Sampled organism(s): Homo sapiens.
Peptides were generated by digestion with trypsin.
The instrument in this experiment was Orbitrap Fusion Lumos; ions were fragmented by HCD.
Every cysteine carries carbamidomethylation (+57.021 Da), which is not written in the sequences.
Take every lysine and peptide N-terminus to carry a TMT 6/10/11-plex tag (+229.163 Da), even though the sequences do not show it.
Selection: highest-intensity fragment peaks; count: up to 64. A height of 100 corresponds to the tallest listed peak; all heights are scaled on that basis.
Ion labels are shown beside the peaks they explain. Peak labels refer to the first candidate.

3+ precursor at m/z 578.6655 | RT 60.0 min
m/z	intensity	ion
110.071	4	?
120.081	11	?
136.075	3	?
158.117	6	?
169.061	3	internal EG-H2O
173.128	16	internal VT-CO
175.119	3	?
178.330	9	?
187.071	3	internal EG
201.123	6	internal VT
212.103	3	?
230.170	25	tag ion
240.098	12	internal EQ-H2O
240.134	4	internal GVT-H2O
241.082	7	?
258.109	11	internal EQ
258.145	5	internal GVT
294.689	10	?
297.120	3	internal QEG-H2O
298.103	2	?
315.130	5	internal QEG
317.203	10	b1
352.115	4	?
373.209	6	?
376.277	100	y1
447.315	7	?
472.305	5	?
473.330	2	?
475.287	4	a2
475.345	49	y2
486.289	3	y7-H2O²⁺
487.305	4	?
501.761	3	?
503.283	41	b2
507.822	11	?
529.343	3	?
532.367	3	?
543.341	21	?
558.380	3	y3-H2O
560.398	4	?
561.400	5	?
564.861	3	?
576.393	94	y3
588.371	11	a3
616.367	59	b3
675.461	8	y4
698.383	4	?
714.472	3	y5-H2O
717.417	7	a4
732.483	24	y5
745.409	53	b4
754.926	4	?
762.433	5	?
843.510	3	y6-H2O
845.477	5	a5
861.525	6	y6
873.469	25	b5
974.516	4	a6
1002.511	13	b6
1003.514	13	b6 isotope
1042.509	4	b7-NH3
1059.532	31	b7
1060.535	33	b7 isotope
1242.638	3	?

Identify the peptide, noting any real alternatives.
SWIEQEGVTVK
Chance of being right: 0.99